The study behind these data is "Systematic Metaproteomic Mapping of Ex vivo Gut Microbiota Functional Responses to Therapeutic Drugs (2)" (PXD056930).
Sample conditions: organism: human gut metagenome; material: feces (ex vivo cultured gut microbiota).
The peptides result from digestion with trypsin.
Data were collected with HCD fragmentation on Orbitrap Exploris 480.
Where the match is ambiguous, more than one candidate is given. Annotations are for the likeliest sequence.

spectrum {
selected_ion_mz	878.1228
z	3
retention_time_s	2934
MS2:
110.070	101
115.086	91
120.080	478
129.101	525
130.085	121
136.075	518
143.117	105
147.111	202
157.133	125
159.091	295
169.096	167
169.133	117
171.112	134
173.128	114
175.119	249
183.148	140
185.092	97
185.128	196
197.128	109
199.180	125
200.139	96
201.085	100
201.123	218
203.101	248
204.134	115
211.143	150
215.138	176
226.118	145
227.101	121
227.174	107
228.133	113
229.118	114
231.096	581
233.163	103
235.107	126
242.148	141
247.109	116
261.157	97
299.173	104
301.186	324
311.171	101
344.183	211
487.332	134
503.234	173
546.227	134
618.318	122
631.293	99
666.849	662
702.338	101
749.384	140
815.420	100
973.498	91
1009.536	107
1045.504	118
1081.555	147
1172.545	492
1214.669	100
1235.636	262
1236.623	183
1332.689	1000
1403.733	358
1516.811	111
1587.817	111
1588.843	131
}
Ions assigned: 1332.689 y11; 666.849 y11 2+; 231.096 b2; 136.075 immonium Y; 1403.733 y12; 1235.636 y10; 175.119 y1; 203.101 a2; 344.183 b3; 242.148 int LAG; 487.332 y4; 618.318 y10 2+; 1045.504 b11; 228.133 int AGV; 1516.811 y13; 1009.536 y8
Matches: {"TELAGVSGC(cam)AVAIAPPEMYLDLAKR": "90%"}
Modifications: carbamidomethylation on C9
Error: +2.5 ppm
Cleavages seen: 10 of 24
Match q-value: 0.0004